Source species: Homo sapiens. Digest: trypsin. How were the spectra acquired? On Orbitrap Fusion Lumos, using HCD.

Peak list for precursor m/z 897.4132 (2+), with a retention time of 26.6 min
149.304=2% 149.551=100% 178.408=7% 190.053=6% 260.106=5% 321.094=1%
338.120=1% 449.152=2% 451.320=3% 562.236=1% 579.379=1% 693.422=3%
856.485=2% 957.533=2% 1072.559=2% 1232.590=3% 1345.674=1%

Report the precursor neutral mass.
1792.812 Da. Working: subtract the proton mass 1.00728 from the m/z, then multiply by 2.

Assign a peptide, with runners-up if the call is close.
(+42.01)-M(+15.99)MQIC(+57.02)DTYNQK(+304.21)
Probability correct: 0.95

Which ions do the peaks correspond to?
{"y1": 451.320, "y2": 579.379, "y3": 693.422, "y4": 856.485, "y5": 957.533, "y6": 1072.559, "y7": 1232.590, "y8": 1345.674, "b1": 190.053, "b2": 321.094, "b3": 449.152, "b4": 562.236}

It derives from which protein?
Mid1-interacting protein 1 (MID1IP1, Q9NPA3), residues 1 to 11.

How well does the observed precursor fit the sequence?
Referenced to the computed m/z of 897.4132, the error is 0.0 ppm.

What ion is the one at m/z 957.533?
The ion at m/z 957.533 is y5, corresponding to the last 5 residues (TYNQK), charge 1+.